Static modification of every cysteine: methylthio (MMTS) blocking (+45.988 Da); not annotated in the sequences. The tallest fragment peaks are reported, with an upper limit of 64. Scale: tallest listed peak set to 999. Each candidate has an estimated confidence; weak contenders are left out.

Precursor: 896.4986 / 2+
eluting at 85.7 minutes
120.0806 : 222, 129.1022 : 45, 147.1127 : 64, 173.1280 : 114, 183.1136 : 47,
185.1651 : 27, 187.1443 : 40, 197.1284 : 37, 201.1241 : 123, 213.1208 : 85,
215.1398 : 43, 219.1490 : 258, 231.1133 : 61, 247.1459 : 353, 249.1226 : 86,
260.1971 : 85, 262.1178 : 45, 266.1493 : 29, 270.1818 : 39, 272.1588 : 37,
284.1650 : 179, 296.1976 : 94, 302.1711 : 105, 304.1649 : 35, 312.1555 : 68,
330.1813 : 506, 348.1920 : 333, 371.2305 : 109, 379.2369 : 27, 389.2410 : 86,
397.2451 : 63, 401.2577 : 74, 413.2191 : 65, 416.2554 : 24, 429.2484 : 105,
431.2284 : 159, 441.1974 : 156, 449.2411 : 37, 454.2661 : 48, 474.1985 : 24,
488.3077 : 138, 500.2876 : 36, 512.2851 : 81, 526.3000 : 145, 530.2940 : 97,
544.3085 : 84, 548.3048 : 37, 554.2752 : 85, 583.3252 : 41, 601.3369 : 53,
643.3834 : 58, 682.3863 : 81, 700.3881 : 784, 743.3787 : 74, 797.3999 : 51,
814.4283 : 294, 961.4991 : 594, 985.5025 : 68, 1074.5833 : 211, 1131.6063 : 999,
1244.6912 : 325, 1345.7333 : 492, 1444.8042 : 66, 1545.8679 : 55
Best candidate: VFTVTLGIFNPDVELK - 99%
Mass error: +0.5 ppm | Share of listed intensity explained: 81% | Backbone bonds with an ion: 13 of 15 | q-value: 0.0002 | Precursor neutral mass: 1790.983 Da | Order not shown by the fragments: V1-F2, P11-D12
Peak identities:
- y_1, 147.1127
- y_2, 260.1971
- y_3, 389.2410
- y_4, 488.3077
- y_6, 700.3881
- y_7, 814.4283
- y_8, 961.4991
- y_9, 1074.5833
- y_10, 1131.6063
- y_11, 1244.6912
- y_12, 1345.7333
- y_13, 1444.8042
- b_2, 247.1459
- b_3, 348.1920
- b_5, 548.3048
- y_1-H2O, 129.1022
- y_3-H2O, 371.2305
- y_7-NH3, 797.3999
- b_3-H2O, 330.1813
- b_4-H2O, 429.2484
- b_5-H2O, 530.2940
- b_6-H2O, 643.3834
- a_2, 219.1490
- internal-TV-CO, 173.1280
- internal-TV-H2O, 183.1136
- internal-TL-CO, 187.1443
- internal-TL-H2O, 197.1284
- internal-TV, 201.1241
- internal-TL, 215.1398
- internal-FT-H2O, 231.1133
- internal-FT, 249.1226
- internal-FN, 262.1178
- internal-TLG, 272.1588
- internal-TVT, 302.1711
- internal-PDV, 312.1555
- internal-PDVE, 441.1974
- internal-FTVT, 449.2411
- internal-FNPD, 474.1985
- immonium F, 120.0806

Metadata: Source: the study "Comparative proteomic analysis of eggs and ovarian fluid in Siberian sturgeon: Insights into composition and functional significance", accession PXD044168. organism=Acipenser baerii. Comparative proteomic study of eggs and ovarian fluid collected from the same five hormonally stimulated Siberian sturgeon females in the spawning season. The aim was to characterise the protein composition of both materials and identify differentially abundant proteins and their functions. Cleaved with trypsin. What were the spectra measured on? Orbitrap Exploris 480.